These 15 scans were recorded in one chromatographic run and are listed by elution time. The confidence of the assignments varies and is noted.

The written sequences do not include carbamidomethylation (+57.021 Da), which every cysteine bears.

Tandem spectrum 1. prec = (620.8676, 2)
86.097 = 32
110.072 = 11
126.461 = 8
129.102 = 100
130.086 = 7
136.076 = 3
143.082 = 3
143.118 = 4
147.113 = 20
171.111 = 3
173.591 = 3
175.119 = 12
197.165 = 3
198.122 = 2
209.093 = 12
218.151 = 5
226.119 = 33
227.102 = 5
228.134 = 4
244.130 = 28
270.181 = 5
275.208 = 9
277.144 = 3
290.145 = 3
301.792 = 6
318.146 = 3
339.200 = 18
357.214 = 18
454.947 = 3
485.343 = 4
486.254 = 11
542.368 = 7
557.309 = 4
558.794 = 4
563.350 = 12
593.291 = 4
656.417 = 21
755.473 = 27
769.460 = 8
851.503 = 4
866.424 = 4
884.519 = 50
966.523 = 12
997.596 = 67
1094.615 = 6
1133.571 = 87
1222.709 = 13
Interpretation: DKLEVNGPIKK
Est. probability: 0.99
Peak annotations: 86.097 imm. L/I, 129.102 y1-H2O, 130.086 y1-NH3, 147.113 y1, 226.119 b2-H2O, 227.102 b2-NH3, 244.130 b2, 275.208 y2, 339.200 b3-H2O, 357.214 b3, 485.343 y4, 486.254 b4, 542.368 y5, 563.350 y10++, 656.417 y6, 755.473 y7, 884.519 y8, 966.523 b9, 997.596 y9, 1094.615 b10

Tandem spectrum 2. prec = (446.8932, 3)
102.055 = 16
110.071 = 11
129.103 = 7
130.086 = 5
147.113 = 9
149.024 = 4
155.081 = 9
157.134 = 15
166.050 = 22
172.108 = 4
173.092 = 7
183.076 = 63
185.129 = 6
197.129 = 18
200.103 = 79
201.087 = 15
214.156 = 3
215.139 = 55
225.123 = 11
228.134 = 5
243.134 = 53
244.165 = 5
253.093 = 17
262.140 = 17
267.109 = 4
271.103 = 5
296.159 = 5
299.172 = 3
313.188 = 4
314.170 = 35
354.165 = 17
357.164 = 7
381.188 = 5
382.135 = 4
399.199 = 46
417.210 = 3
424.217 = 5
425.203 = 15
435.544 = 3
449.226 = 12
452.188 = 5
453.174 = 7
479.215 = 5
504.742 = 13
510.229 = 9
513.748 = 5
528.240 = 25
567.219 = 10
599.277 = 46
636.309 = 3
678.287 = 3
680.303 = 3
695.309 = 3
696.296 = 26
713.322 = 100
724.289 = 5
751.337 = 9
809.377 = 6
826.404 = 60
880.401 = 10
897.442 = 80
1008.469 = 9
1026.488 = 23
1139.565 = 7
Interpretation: AQLEALNAEHDK
Est. probability: 0.99
Peak annotations: 102.055 imm. E, 110.071 imm. H, 129.103 y1-H2O, 130.086 y1-NH3, 147.113 y1, 157.134 internal AL-CO, 172.108 a2, 173.092 internal EA-CO, 183.076 b2-NH3, 185.129 internal AL, 200.103 b2, 201.087 internal EA, 215.139 internal LE-CO, 225.123 internal LE-H2O, 228.134 internal LN, 243.134 internal LE, 253.093 internal HD, 262.140 y2, 267.109 internal EH, 296.159 b3-NH3, 299.172 internal ALN, 313.188 b3, 314.170 internal LEA, 357.164 y6++, 381.188 y3-H2O, 382.135 internal EHD, 399.199 y3, 424.217 b4-H2O, 425.203 b4-NH3, 449.226 y8++, 452.188 internal NAEH, 453.174 internal AEHD, 504.742 y9-H2O++, 510.229 y4-H2O, 513.748 y9++, 528.240 y4, 599.277 y5, 695.309 y6-H2O, 696.296 y6-NH3, 713.322 y6, 809.377 y7-NH3, 826.404 y7, 897.442 y8, 1008.469 y9-H2O, 1026.488 y9, 1139.565 y10

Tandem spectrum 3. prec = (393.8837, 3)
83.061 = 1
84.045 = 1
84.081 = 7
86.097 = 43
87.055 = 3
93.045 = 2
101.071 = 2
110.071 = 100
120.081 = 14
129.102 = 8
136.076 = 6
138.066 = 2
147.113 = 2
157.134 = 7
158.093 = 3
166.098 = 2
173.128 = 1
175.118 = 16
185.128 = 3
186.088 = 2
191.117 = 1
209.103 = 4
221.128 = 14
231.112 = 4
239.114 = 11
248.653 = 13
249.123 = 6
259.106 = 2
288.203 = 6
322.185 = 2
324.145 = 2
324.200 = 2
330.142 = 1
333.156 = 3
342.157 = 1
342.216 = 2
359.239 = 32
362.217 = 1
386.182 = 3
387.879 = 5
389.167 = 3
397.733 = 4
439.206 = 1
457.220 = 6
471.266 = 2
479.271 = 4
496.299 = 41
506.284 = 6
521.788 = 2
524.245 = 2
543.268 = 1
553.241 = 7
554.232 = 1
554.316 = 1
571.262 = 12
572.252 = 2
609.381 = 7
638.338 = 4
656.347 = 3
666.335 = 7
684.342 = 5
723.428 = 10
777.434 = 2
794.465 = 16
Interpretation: HTFANIHALR
Est. probability: 0.99
Peak annotations: 86.097 imm. L/I, 87.055 imm. N, 110.071 imm. H, 120.081 imm. F, 157.134 internal AL-CO, 158.093 y1-NH3, 175.118 y1, 185.128 internal AL, 186.088 internal AN, 209.103 internal HA, 221.128 internal TF-CO, 231.112 internal TF-H2O, 239.114 b2, 248.653 y4++, 249.123 internal TF, 288.203 y2, 322.185 internal IHA, 333.156 internal FAN, 342.216 y3-NH3, 359.239 y3, 362.217 y6++, 386.182 b3, 387.879 prec-H2O+++, 397.733 y7++, 439.206 b4-H2O, 457.220 b4, 471.266 y8++, 479.271 y4-NH3, 496.299 y4, 521.788 y9++, 543.268 a5, 554.232 b5-NH3, 571.262 b5, 609.381 y5, 656.347 a6, 666.335 b6-H2O, 684.342 b6, 723.428 y6, 777.434 y7-NH3, 794.465 y7

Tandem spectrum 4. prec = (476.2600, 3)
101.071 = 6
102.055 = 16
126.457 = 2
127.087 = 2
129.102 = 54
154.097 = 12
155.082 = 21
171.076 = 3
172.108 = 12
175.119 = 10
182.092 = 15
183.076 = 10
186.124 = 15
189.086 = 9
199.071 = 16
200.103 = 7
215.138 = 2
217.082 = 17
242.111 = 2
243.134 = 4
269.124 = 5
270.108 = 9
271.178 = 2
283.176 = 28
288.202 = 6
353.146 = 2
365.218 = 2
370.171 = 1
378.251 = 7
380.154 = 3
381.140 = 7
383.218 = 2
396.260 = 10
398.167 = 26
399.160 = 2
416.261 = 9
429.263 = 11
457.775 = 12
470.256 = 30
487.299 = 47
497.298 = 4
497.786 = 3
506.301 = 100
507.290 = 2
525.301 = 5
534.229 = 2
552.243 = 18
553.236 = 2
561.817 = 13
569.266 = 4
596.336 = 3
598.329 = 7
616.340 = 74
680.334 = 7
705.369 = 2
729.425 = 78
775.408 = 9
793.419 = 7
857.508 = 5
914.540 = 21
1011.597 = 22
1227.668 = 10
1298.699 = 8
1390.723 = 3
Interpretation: QASEPGKLEAQLR
Est. probability: 0.99
Peak annotations: 101.071 a1, 102.055 imm. E, 127.087 internal PG-CO, 155.082 internal PG, 172.108 a2, 175.119 y1, 182.092 b2-H2O, 183.076 b2-NH3, 186.124 internal GK, 189.086 internal SE-CO, 199.071 internal SE-H2O, 200.103 b2, 215.138 internal LE-CO, 217.082 internal SE, 243.134 internal LE, 269.124 b3-H2O, 270.108 b3-NH3, 271.178 y2-NH3, 283.176 internal PGK, 288.202 y2, 365.218 y6++, 396.260 internal PGKL, 398.167 b4-H2O, 416.261 y3, 429.263 y7++, 457.775 y8++, 470.256 prec-H2O+++, 487.299 y4, 497.298 y9-H2O++, 497.786 y9-NH3++, 506.301 y9++, 525.301 internal PGKLE, 552.243 b6-H2O, 561.817 y10-H2O++, 596.336 internal PGKLEA, 598.329 y5-H2O, 616.340 y5, 680.334 b7-H2O, 729.425 y6, 793.419 b8-H2O, 914.540 y8, 1011.597 y9, 1227.668 y11, 1298.699 y12

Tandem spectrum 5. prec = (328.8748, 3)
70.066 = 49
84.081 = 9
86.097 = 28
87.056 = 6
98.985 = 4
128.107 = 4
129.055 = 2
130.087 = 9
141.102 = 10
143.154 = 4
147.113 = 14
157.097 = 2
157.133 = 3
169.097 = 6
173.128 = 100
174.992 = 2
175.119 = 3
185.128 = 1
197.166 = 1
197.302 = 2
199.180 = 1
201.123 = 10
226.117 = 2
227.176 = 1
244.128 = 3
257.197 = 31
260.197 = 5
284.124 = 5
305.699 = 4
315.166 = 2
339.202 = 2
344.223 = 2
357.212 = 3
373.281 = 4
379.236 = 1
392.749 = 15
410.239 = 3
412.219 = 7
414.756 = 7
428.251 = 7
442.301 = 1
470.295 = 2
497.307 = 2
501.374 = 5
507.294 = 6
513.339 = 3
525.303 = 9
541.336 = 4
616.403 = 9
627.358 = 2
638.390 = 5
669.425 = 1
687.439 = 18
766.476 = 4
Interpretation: SLPADKLIK
Est. probability: 0.99
Peak annotations: 70.066 imm. P, 84.081 imm. K-NH3, 86.097 imm. L/I, 130.087 y1-NH3, 141.102 internal PA-CO, 147.113 y1, 169.097 internal PA, 173.128 a2, 199.180 internal LI-CO, 201.123 b2, 227.176 internal LI, 244.128 internal DK, 260.197 y2, 284.124 internal PAD, 315.166 internal ADK, 344.223 y6++, 357.212 internal DKL, 373.281 y3, 392.749 y7++, 412.219 internal PADK, 428.251 internal ADKL, 470.295 internal DKLI, 501.374 y4, 525.303 internal PADKL, 616.403 y5, 638.390 internal PADKLI, 669.425 y6-H2O, 687.439 y6, 766.476 y7-H2O

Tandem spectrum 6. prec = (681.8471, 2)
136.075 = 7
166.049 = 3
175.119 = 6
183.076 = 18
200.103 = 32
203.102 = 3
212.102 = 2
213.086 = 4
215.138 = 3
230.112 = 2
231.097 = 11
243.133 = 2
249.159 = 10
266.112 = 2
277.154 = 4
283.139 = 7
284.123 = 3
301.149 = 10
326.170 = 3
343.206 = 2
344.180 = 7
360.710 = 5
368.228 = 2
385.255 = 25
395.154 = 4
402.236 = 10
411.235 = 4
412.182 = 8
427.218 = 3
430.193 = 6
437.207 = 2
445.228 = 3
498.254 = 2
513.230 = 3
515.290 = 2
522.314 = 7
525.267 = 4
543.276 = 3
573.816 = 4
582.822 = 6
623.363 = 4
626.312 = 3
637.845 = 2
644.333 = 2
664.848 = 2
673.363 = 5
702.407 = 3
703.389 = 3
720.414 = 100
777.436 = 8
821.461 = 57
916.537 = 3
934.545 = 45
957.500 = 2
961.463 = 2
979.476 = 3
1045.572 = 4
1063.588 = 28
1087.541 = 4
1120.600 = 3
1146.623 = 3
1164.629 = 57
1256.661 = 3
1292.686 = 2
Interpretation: YLEADQGALPTGK
Est. probability: 0.90
Peak annotations: 136.075 imm. Y, 249.159 a2, 277.154 b2, 402.236 y4, 957.500 y10, 961.463 b9

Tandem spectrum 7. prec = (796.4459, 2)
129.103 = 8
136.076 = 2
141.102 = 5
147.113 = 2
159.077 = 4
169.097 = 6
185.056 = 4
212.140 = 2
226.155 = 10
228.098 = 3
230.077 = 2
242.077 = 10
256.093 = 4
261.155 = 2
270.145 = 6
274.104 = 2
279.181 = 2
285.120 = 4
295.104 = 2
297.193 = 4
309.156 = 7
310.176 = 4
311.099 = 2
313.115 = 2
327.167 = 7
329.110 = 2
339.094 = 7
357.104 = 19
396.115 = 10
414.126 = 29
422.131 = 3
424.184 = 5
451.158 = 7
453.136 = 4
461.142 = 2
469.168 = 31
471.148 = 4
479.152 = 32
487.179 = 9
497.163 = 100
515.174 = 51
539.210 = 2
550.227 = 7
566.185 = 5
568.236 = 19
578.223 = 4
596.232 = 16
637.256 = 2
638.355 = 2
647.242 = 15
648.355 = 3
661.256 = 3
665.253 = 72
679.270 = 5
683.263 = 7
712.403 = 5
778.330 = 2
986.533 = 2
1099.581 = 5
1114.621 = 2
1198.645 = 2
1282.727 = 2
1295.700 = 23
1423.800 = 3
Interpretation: APKPVGQYITNIYK
Est. probability: 0.90
Peak annotations: 129.103 y1-H2O, 136.076 imm. Y, 141.102 a2, 147.113 y1, 169.097 b2, 279.181 b3-H2O, 297.193 b3, 310.176 y2, 638.355 y5, 648.355 y11++, 712.403 y12++, 1099.581 y9, 1198.645 y10, 1282.727 b12, 1295.700 y11, 1423.800 y12

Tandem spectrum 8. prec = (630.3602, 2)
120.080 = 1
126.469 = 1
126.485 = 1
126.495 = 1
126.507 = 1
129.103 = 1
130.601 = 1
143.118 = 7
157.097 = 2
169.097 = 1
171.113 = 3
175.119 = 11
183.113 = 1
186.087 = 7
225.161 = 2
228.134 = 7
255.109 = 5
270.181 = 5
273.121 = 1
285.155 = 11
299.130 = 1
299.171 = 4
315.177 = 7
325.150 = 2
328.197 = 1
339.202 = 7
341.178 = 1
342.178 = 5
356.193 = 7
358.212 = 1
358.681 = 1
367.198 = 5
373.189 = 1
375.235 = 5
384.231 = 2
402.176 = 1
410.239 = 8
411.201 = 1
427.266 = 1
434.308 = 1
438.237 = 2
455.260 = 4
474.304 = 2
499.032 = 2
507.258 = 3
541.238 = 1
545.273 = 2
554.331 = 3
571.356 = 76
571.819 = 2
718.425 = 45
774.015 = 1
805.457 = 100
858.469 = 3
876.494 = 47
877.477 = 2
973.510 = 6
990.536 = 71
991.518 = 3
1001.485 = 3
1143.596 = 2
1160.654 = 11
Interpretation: VGINASFPVSIR
Est. probability: 0.99
Peak annotations: 120.080 imm. F, 129.103 a2, 143.118 internal GI-CO, 157.097 b2, 171.113 internal GI, 175.119 y1, 186.087 internal NA, 228.134 internal IN, 255.109 internal NAS-H2O, 270.181 b3, 273.121 internal NAS, 285.155 internal GIN, 299.171 internal INA, 356.193 internal GINA, 358.212 y3-NH3, 367.198 b4-NH3, 375.235 y3, 427.266 a5, 438.237 b5-NH3, 455.260 b5, 474.304 y4, 554.331 y5-NH3, 571.356 y5, 571.819 y11-H2O++, 718.425 y6, 805.457 y7, 876.494 y8, 973.510 y9-NH3, 990.536 y9

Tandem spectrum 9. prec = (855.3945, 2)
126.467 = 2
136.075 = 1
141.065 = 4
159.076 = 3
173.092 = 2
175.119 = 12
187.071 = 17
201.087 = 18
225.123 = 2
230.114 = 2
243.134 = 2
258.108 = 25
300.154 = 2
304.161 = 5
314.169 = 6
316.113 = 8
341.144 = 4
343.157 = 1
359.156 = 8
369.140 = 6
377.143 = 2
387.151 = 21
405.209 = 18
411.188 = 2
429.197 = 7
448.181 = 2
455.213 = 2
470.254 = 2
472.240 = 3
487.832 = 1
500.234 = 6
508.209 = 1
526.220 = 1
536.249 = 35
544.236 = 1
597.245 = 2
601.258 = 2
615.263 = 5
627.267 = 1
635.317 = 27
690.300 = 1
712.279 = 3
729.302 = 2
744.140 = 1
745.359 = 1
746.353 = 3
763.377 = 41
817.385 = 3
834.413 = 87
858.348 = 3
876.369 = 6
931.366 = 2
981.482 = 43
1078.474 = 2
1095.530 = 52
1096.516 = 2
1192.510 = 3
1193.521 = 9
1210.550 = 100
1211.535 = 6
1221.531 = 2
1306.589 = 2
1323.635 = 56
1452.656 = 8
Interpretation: ADAELDNFAQVMTER
Est. probability: 0.99
Peak annotations: 159.076 a2, 173.092 internal AE-CO, 175.119 y1, 187.071 b2, 201.087 internal AE, 225.123 internal EL-H2O, 230.114 a3, 243.134 internal EL, 258.108 b3, 304.161 y2, 314.169 internal AEL, 316.113 internal DAE, 359.156 a4, 369.140 b4-H2O, 377.143 internal DNF, 387.151 b4, 405.209 y3, 429.197 internal DAEL, 448.181 internal DNFA, 472.240 a5, 500.234 b5, 536.249 y4, 597.245 b6-H2O, 615.263 b6, 635.317 y5, 712.279 b7-NH3, 729.302 b7, 745.359 y6-H2O, 746.353 y6-NH3, 763.377 y6, 817.385 y7-NH3, 834.413 y7, 876.369 b8, 981.482 y8, 1095.530 y9, 1193.521 y10-NH3, 1210.550 y10, 1323.635 y11

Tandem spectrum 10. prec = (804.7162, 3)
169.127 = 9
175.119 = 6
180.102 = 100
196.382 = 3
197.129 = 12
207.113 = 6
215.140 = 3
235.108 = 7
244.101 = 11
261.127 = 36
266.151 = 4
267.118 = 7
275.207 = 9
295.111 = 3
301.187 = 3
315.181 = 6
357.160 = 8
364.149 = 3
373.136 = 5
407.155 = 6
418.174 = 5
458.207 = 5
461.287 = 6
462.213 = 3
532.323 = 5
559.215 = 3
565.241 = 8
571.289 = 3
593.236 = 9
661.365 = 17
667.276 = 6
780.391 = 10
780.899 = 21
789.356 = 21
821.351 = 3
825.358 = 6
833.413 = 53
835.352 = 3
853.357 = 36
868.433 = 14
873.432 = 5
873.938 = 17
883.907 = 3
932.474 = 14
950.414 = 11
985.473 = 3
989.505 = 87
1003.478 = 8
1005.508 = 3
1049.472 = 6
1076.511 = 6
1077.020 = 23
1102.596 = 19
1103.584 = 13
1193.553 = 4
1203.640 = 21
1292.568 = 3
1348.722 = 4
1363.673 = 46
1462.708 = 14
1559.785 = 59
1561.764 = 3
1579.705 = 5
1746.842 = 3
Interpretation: IM(ox)FGSDWPVCTLGVGDEAWKK
Est. probability: 0.99
Peak annotations: 197.129 b2-CH4SO, 215.140 internal TL, 261.127 b2, 267.118 internal M(ox)F-CO, 275.207 y2, 295.111 internal M(ox)F, 315.181 internal WK, 357.160 internal PVC, 373.136 internal GDEA, 407.155 internal FGSD, 458.207 internal PVCT, 461.287 y3, 532.323 y4, 571.289 internal PVCTL, 661.365 y5, 667.276 b6, 780.391 y14++, 789.356 b7-CH4SO, 825.358 a7, 833.413 y7, 835.352 b7-H2O, 853.357 b7, 873.432 y15++, 932.474 y8, 950.414 b8, 985.473 b9-CH4SO, 989.505 y9, 1049.472 b9, 1076.511 y19++, 1102.596 y10, 1203.640 y11, 1292.568 b11-H2O, 1363.673 y12, 1462.708 y13, 1559.785 y14, 1579.705 b14

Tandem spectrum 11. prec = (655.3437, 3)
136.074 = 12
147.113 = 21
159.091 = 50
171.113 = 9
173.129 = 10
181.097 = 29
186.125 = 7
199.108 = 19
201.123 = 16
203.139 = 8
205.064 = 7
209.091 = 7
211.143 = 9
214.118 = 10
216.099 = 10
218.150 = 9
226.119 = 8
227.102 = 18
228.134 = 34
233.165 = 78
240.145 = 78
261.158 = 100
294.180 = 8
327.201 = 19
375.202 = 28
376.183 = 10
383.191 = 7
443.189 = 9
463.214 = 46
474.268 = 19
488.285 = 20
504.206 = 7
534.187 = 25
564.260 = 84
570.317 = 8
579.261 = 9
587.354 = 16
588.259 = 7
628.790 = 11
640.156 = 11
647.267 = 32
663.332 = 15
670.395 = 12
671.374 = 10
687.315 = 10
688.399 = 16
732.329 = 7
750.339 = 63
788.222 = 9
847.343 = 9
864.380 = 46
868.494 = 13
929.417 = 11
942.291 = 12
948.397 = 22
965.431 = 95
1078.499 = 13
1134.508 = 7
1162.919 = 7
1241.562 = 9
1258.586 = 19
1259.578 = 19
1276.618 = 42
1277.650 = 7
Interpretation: IFLNVTPTITNWTSDNK
Est. probability: 0.99
Peak annotations: 147.113 y1, 159.091 imm. W, 171.113 internal TP-CO, 173.129 internal VT-CO, 181.097 internal TP-H2O, 186.125 internal NV-CO, 199.108 internal TP, 201.123 internal VT, 214.118 internal NV, 216.099 internal TN, 228.134 internal LN, 233.165 a2, 261.158 b2, 327.201 internal LNV, 375.202 internal FLN, 376.183 y3, 463.214 y4, 474.268 internal FLNV, 488.285 b4, 564.260 y5, 587.354 b5, 670.395 b6-H2O, 671.374 b6-NH3, 688.399 b6, 732.329 y6-H2O, 750.339 y6, 864.380 y7, 868.494 b8-H2O, 948.397 y8-NH3, 965.431 y8, 1078.499 y9, 1258.586 y11-H2O, 1259.578 y11-NH3, 1276.618 y11

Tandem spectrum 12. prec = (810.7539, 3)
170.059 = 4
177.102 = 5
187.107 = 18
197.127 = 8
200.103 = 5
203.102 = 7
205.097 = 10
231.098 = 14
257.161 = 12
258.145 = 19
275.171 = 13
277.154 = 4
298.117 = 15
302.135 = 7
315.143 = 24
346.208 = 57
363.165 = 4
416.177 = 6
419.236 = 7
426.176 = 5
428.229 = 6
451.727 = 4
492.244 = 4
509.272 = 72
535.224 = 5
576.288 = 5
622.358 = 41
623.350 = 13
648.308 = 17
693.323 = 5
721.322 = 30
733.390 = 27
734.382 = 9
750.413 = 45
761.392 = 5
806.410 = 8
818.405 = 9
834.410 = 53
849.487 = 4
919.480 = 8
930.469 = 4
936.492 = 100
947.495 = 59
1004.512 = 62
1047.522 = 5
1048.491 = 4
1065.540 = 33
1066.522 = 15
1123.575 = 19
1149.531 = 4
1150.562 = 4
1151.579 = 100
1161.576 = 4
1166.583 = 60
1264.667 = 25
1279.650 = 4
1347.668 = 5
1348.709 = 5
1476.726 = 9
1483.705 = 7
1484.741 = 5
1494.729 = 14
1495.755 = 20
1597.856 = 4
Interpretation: SVDNPAHLIGFLTEWQLYAQK
Est. probability: 0.99
Peak annotations: 177.102 internal GF-CO, 187.107 b2, 200.103 internal AQ, 203.102 internal TE-CO, 205.097 internal GF, 231.098 internal TE, 257.161 y2-H2O, 258.145 y2-NH3, 275.171 y2, 277.154 internal LY, 302.135 b3, 315.143 internal WQ, 346.208 y3, 363.165 internal YAQ, 416.177 b4, 428.229 internal WQL, 492.244 y4-NH3, 509.272 y4, 622.358 y5, 721.322 b7, 733.390 y6-NH3, 750.413 y6, 806.410 a8, 834.410 b8, 930.469 b9-NH3, 936.492 y7, 947.495 b9, 1004.512 b10, 1047.522 y8-H2O, 1065.540 y8, 1151.579 b11, 1166.583 y9, 1264.667 b12

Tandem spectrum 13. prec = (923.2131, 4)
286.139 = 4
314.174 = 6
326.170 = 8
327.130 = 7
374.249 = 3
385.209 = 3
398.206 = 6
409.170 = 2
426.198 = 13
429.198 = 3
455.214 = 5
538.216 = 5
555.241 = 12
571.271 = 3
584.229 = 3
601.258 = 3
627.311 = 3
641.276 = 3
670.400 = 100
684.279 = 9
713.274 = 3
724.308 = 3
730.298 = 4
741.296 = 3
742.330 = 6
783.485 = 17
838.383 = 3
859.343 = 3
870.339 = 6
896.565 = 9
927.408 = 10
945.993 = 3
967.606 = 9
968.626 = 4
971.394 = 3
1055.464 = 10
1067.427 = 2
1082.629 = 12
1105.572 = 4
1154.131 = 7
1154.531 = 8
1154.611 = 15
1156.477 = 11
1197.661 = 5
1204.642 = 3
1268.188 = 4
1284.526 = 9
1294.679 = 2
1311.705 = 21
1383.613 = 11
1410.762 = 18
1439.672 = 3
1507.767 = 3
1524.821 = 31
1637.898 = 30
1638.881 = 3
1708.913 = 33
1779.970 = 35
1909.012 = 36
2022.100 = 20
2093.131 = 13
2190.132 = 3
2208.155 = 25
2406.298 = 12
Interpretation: DNPVEEGETNAQVVDALEAALNVNDDALIPQAAKR
Est. probability: 0.99
Peak annotations: 286.139 internal VDA, 326.170 internal PVE, 327.130 b3, 374.249 y3, 385.209 internal VVDA, 398.206 a4, 409.170 b4-NH3, 426.198 b4, 429.198 internal DALE, 455.214 internal PVEE, 538.216 b5-NH3, 555.241 b5, 641.276 internal PVEEGE, 670.400 y6, 684.279 b6, 741.296 b7, 783.485 y7, 870.339 b8, 896.565 y8, 945.993 y18-H2O++, 967.606 y9, 971.394 b9, 1067.427 b10-H2O, 1082.629 y10, 1154.131 y22++, 1156.477 b11, 1197.661 y11, 1284.526 b12, 1294.679 y12-NH3, 1311.705 y12, 1383.613 b13, 1410.762 y13, 1507.767 y14-NH3, 1524.821 y14, 1637.898 y15, 1708.913 y16, 1779.970 y17, 1909.012 y18, 2022.100 y19, 2093.131 y20, 2190.132 y21-H2O, 2208.155 y21, 2406.298 y23

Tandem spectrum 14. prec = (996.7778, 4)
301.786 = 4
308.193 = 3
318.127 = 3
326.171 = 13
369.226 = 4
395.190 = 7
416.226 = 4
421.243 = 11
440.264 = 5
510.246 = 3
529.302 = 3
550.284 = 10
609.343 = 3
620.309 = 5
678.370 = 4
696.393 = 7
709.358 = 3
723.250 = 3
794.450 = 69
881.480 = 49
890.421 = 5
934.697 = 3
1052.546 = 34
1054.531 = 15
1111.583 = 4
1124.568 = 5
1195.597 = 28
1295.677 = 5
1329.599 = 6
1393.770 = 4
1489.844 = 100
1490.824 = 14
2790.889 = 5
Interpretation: MWVVESASPSPSAPATPLLQASSSLPPLSTLSPPAISPGR
Est. probability: 0.60
Peak annotations: 318.127 b2, 416.226 y4, 529.302 y5, 794.450 y8, 881.480 y9, 890.421 b8, 1329.599 b13, 1489.844 y15, 1490.824 y31-NH3++

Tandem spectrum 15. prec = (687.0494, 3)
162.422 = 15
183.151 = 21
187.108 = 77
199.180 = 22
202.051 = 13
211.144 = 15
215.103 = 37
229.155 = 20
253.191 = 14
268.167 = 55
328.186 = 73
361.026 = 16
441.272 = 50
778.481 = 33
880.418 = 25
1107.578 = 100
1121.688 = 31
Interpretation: DVLIIPGLMPIQSYQMIK
Est. probability: 0.60
Peak annotations: 183.151 internal IP-CO, 187.108 a2, 211.144 internal IP, 215.103 b2, 268.167 internal IPG, 328.186 b3, 441.272 b4, 880.418 y7-NH3, 1107.578 y9

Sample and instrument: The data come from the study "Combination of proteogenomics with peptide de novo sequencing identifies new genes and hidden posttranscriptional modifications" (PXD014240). This sample is of Sordaria macrospora origin. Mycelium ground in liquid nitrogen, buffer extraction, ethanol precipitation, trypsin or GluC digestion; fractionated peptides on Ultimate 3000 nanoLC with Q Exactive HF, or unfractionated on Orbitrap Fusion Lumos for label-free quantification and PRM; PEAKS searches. The proteins had been digested by trypsin.